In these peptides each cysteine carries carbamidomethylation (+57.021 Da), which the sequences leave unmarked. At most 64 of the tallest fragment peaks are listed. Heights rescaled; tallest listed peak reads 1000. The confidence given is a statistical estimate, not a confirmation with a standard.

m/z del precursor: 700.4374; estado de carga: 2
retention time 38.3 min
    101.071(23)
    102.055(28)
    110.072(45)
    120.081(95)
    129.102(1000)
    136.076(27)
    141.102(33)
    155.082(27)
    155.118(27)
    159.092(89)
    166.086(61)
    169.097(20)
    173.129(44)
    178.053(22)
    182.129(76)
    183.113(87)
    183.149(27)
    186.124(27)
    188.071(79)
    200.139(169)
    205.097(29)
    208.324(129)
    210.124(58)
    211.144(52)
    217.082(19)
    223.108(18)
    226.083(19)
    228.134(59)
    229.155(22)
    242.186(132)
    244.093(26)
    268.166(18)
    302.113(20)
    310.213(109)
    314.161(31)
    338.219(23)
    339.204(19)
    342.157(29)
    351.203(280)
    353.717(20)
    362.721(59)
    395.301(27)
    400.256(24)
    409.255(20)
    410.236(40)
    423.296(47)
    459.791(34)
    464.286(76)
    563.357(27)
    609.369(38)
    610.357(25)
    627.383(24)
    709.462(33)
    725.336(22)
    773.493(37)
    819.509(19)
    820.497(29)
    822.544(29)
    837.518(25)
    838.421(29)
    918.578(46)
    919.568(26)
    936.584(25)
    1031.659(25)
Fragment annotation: 166.086 (y1), 223.108 (y2), 351.203 (y3), 464.286 (y4), 563.357 (y5), 773.493 (y7), 228.134 (b2), 627.383 (b6), 362.721 (b7 2+), 837.518 (b8), 936.584 (b9), 205.097 (y2-H2O), 210.124 (b2-H2O), 338.219 (b3-H2O), 339.204 (b3-NH3), 409.255 (b4-H2O), 410.236 (b4-NH3), 609.369 (b6-H2O), 610.357 (b6-NH3), 353.717 (b7-H2O 2+), 819.509 (b8-H2O), 820.497 (b8-NH3), 918.578 (b9-H2O), 919.568 (b9-NH3), 459.791 (b9-H2O 2+), 1031.659 (b10-H2O), 101.071 (a1), 200.139 (a2), 310.213 (int PIV), 400.256 (int KASL), 423.296 (int LPIV), 120.081 (immonium F)
Best candidate: QVKASLPIVIKGF
Reliability: almost certain, 99%
Modifications: none; Molecular formula: C67H114N16O16; Theoretical neutral mass: 1398.8599 Da; Precursor mass error: +0.3 ppm; Measured neutral mass: 1398.860 Da

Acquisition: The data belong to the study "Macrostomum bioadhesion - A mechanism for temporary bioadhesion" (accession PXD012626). The material is from Macrostomum lignano. Proteolytic enzyme: chymotrypsin. MS instrument: Q Exactive | fragmentation: HCD.